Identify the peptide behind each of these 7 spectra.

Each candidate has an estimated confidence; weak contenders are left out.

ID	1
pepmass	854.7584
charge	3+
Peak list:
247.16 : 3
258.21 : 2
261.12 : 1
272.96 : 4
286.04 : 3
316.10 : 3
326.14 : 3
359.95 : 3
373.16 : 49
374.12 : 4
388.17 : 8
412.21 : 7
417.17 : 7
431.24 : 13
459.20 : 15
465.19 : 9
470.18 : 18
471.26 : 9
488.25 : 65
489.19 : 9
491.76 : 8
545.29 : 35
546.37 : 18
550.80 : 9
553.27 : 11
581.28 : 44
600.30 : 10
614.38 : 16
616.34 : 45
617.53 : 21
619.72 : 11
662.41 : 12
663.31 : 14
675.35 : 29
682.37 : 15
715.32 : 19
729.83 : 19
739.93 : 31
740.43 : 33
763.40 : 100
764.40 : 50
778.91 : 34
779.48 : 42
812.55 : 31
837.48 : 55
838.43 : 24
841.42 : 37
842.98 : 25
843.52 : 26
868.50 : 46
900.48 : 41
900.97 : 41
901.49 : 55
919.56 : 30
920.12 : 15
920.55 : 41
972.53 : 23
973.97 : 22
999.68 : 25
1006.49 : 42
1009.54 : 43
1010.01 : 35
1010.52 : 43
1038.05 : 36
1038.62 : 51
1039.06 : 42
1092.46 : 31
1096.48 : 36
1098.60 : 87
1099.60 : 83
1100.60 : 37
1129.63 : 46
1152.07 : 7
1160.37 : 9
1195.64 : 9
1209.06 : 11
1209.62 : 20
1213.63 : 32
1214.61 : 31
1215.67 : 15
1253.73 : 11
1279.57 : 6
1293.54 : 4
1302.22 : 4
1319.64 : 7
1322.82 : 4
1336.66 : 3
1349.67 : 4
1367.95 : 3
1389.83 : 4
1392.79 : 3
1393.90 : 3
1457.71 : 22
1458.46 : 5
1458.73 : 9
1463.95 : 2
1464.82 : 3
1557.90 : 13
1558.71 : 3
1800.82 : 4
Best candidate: LGPEALTWMVDPFVSGVFAGDPEK
Estimated probability: 99%
Share of listed intensity explained: 43% | Neutral mass: 2561.253 Da
Peak assignments:
258.21  y2-H2O
373.16  y3
374.12  y3 iso1
470.18  y4-H2O
488.25  y4
489.19  y4 iso1
545.29  y5
553.27  y11 2+ or a6
581.28  b6
616.34  y6
617.53  y6 iso1
675.35  y13 2+
682.37  b7
729.83  b13 2+
763.40  y7
764.40  y7 iso1
778.91  b14 2+
868.50  b8
900.48  b17 2+
919.56  y9
973.97  b18 2+
1006.49  y10
1009.54  b19 2+
1038.05  b20 2+
1098.60  b10
1195.64  b11-H2O
1209.06  b23 2+
1213.63  b11
1349.67  y13
1457.71  b13
1464.82  y14

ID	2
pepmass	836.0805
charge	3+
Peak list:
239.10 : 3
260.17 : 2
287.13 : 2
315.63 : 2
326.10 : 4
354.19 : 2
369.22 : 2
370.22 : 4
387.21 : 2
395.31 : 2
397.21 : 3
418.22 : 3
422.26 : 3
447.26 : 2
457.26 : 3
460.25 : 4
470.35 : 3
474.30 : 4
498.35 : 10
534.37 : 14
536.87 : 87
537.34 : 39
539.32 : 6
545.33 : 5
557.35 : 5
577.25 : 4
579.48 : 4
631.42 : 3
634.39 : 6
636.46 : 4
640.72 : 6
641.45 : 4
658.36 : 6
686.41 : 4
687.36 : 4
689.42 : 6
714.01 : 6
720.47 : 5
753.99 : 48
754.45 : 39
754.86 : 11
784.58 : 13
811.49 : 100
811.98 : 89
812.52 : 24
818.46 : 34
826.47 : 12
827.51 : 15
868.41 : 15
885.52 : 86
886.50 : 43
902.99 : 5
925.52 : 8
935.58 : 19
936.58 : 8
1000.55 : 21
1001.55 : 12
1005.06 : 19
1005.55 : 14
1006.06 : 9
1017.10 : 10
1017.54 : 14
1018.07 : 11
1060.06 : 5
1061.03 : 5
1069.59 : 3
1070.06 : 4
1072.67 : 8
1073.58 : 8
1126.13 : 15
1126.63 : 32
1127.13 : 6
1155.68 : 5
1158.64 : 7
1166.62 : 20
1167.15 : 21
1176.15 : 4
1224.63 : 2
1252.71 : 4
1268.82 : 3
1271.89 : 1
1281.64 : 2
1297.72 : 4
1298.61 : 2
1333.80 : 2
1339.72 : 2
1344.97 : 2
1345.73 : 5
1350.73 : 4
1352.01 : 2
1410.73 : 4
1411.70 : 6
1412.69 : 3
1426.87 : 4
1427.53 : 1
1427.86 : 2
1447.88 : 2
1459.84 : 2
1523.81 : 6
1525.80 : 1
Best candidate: VRLEGNTDDRGTQEYNLALGER
Estimated probability: 99%
Share of listed intensity explained: 41% | Neutral mass: 2505.220 Da
Peak assignments:
369.22  b3
457.26  y4-NH3
474.30  y4
498.35  b4
537.34  b5-H2O
545.33  y5
658.36  y6
753.99  y13 2+
811.49  y14 2+
885.52  b8
886.50  b8 iso1
935.58  y8
936.58  y8 iso1
1000.55  b9
1001.55  b9 iso1
1005.06  y18 2+
1017.10  b18 2+
1069.59  y19 2+
1126.13  y20 2+
1166.62  b21 2+
1350.73  y12

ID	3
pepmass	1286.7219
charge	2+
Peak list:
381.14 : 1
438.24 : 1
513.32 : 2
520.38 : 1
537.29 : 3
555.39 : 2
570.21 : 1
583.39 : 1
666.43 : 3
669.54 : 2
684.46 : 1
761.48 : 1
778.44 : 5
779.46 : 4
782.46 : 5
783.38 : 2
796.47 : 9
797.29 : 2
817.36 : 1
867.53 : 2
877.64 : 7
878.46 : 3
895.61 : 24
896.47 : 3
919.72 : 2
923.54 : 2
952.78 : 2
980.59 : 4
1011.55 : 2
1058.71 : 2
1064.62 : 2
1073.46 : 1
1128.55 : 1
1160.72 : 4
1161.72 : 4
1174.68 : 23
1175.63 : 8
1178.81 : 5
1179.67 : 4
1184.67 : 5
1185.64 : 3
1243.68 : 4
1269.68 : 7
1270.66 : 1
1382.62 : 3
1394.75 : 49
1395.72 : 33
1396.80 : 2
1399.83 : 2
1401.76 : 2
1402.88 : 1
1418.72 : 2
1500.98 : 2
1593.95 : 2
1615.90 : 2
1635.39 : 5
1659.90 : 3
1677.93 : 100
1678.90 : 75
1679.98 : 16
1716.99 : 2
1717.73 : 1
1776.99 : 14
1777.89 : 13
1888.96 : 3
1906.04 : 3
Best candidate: LGLVTALQVPSVPLGFGSGLFSGDLK
Estimated probability: 90%
Share of listed intensity explained: 74% | Neutral mass: 2571.429 Da
Peak assignments:
537.29  b6-H2O
555.39  b6
666.43  y6
778.44  b8-H2O
796.47  b8
797.29  b8 iso1
877.64  b9-H2O
895.61  b9
896.47  b9 iso1
923.54  y9
980.59  y10
1160.72  b12-H2O
1161.72  b12-NH3
1178.81  b12
1179.67  b12 iso1
1184.67  y12
1185.64  y12 iso1
1394.75  y14
1395.72  y14 iso1
1659.90  y17-H2O
1677.93  y17
1678.90  y17 iso1
1776.99  y18
1777.89  y18 iso1

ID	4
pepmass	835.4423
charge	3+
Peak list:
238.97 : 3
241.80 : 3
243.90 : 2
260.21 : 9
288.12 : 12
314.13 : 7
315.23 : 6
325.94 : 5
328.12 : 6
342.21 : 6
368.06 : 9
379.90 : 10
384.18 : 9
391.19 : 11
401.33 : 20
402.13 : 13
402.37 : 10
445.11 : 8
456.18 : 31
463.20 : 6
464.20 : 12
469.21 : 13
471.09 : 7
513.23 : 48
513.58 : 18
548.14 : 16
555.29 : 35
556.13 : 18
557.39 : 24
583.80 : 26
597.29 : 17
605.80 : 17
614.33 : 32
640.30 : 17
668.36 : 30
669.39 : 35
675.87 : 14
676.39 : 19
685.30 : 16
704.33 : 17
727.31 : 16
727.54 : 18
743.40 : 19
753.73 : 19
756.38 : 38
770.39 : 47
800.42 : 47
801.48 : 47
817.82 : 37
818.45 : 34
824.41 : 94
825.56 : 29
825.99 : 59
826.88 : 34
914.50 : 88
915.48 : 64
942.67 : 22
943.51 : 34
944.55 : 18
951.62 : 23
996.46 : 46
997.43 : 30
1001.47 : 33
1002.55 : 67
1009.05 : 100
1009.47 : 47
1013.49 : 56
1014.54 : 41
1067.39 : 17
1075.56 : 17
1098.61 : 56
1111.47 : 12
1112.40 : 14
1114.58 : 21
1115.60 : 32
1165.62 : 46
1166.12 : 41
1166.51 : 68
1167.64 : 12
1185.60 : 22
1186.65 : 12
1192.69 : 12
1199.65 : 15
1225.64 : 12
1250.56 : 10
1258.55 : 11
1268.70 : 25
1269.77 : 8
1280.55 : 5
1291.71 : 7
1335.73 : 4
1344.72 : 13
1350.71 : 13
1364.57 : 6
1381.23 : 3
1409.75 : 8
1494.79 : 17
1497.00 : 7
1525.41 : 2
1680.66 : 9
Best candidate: LWAEQDPGVVAIASDQPLTGPLAR
Estimated probability: 99%
Share of listed intensity explained: 24% | Neutral mass: 2503.305 Da
Peak assignments:
342.21  y3-NH3
456.18  y4
513.23  y5
583.80  b11 2+
597.29  y6-NH3
614.33  y6
640.30  b12 2+
675.87  b13 2+
727.31  y7
743.40  b6
824.41  y8
825.56  y8 iso1
996.46  b9 or b19 2+
1165.62  b23 2+
1166.51  b11
1167.64  b11 iso1
1225.64  y12
1350.71  b13
1409.75  y14
1680.66  b16

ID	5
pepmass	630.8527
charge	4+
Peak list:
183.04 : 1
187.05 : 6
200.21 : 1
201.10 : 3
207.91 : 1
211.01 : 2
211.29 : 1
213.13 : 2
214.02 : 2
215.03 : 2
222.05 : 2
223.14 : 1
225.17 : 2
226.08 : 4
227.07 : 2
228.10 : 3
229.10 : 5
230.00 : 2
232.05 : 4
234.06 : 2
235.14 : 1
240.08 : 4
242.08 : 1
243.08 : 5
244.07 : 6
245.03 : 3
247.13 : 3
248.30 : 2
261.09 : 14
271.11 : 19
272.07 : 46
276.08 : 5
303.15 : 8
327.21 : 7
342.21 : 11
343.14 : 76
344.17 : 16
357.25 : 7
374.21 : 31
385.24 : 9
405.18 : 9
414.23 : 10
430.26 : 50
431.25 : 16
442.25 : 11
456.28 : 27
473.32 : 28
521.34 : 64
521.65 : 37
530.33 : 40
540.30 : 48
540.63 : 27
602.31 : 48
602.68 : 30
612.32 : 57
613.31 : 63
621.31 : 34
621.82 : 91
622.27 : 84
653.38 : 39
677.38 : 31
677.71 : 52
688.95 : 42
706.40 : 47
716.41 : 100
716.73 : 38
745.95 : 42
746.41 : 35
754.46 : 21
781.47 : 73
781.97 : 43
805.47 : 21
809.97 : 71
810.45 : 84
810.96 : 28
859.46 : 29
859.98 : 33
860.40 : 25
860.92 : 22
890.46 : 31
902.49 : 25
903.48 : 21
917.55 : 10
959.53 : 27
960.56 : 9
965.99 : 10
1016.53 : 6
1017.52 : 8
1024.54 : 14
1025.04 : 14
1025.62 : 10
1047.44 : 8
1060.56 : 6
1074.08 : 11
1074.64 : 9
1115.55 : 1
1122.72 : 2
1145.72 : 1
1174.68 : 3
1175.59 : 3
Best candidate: RAIEEPLRQIVANAGGEGSVVLNK
Estimated probability: 99%
Share of listed intensity explained: 33% | Neutral mass: 2519.382 Da
Peak assignments:
228.10  b2
243.08  y2-H2O
244.07  y2-NH3
261.09  y2
357.25  y3-NH3
374.21  y3
405.18  b7 2+
442.25  a4
456.28  y4-NH3
473.32  y4
521.65  b14 3+
540.63  b15 3+
602.68  b17 3+
653.38  b11 2+
688.95  b12 2+
716.41  y7
745.95  b13 2+
754.46  b22 3+
781.47  b14 2+
810.45  b15 2+
902.49  y9
959.53  y10
960.56  y10 iso1
965.99  b19-H2O 2+
1025.04  b20 2+
1074.08  b21 2+

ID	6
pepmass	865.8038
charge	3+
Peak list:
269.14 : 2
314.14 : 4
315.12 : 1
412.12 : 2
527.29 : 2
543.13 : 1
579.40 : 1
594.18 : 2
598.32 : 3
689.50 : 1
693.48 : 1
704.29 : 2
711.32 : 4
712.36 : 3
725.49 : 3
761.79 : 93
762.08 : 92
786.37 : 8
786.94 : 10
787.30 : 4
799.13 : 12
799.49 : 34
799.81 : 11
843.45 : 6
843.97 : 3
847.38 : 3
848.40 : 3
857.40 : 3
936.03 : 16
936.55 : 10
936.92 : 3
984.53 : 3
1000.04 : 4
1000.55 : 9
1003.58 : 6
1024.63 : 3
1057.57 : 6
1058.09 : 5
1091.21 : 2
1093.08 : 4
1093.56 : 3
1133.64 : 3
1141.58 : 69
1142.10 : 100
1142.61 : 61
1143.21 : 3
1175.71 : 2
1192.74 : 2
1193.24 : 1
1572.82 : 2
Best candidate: SLIPADGAWIPTGYTLAGVFLHPAK
Estimated probability: 90%
Share of listed intensity explained: 40% | Neutral mass: 2594.390 Da
Peak assignments:
314.14  b3
725.49  b8
761.79  y22 3+
786.37  y15 2+
799.49  y23 3+
843.45  y16 2+
936.03  y17 2+
1000.04  y19 2+
1024.63  b10
1057.57  y20 2+
1093.08  y21 2+
1141.58  y22 2+ or b22 2+

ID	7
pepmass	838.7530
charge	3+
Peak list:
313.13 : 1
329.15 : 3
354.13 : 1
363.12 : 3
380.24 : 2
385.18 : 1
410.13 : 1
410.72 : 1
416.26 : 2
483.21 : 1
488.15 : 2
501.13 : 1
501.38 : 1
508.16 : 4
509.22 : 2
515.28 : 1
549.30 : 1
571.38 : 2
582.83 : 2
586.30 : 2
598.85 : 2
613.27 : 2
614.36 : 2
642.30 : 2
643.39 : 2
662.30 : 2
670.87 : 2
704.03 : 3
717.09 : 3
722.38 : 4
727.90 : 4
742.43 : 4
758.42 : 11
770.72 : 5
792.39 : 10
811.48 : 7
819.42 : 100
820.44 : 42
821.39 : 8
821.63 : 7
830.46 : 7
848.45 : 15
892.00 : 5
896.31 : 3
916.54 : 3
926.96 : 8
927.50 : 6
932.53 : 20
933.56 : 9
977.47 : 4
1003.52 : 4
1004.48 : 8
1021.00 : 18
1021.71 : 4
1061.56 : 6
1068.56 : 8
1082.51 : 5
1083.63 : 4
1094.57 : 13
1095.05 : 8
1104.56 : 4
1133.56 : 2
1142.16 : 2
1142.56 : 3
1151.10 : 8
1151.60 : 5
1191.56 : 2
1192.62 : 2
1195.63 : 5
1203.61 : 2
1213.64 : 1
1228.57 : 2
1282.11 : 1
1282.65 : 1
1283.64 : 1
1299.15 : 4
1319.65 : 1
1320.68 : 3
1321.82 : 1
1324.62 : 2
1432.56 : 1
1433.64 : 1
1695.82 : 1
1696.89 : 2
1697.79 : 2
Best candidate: ARDQGIAVGDVIEEELPDVEFGR
Estimated probability: 99%
Share of listed intensity explained: 53% | Neutral mass: 2513.237 Da
Peak assignments:
508.16  y4
717.09  y12 2+
722.38  y6
792.39  b15 2+
811.48  b8
819.42  y7
820.44  y7 iso1
848.45  b16 2+
932.53  y8
933.56  y8 iso1
1004.48  b19 2+
1061.56  y9
1068.56  b20 2+
1082.51  b11
1083.63  b11 iso1
1142.56  b21 2+
1195.63  b12
1319.65  y11

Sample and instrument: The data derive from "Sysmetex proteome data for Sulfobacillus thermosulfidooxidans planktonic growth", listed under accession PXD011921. Part of a biomining project studying planktonic and biofilm cells of acidophilic bacteria during bioleaching of chalcopyrite, with single and mixed species cultures and different inoculation orders. This dataset covers the proteome of planktonic Sulfobacillus thermosulfidooxidans cells. Sample details: organism: Sulfobacillus thermosulfidooxidans; strain: DSM 9293; genome: GCF_900176145.1; material: planktonic cells. Digestion protease: trypsin. The experiment used LTQ Orbitrap Elite as its mass spectrometer. Fragment m/z values are accurate only to about 0.5.